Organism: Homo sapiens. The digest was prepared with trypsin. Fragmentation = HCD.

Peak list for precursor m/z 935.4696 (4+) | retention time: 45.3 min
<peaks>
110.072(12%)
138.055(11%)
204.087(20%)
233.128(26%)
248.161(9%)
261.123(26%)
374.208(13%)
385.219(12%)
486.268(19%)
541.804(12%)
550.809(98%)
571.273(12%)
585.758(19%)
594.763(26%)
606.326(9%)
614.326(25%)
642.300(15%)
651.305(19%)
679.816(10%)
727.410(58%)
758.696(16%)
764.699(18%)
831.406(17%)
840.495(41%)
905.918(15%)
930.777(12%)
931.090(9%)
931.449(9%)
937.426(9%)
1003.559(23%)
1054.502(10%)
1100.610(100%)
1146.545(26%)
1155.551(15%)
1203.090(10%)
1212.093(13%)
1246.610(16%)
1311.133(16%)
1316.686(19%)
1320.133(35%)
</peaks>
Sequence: PAHGAHWTENSLGN[+0.9840]SLHPTVTTISEPYIIQTHTK 90%
Monoisotopic mass: 3737.8438 Da
Matched intensity: 86%
Backbone bonds with an ion: 16 of 33
Protein match: Leucine-rich repeat-containing protein 4 (LRRC4, Q9HBW1)
Residues: 612-645
Organism: Homo sapiens
Labelled peaks:
248.16 y2 +TK
385.22 y3 +H
486.27 y4 +T
614.33 y5 +Q
727.41 y6 +I
840.50 y7 +I
1003.56 y8 +Y
1100.61 y9 +P
550.81 y9++
1316.69 y11 +SE
571.27 b6
594.76 b11++
651.31 b12++ +L
679.82 b13++ +G
905.92 b17++
1054.50 b20++ +PTV
1155.55 b22++ +TT
1212.09 b23++ +I
1320.13 b25++ +SE
541.80 y9-H2O++
606.33 y10-H2O++
585.76 b11-H2O++
642.30 b12-H2O++
1146.55 b22-H2O++
1203.09 b23-H2O++
1246.61 b24-H2O++
1311.13 b25-H2O++
233.13 internal PY-CO
261.12 internal PY
374.21 internal PYI
110.07 immonium H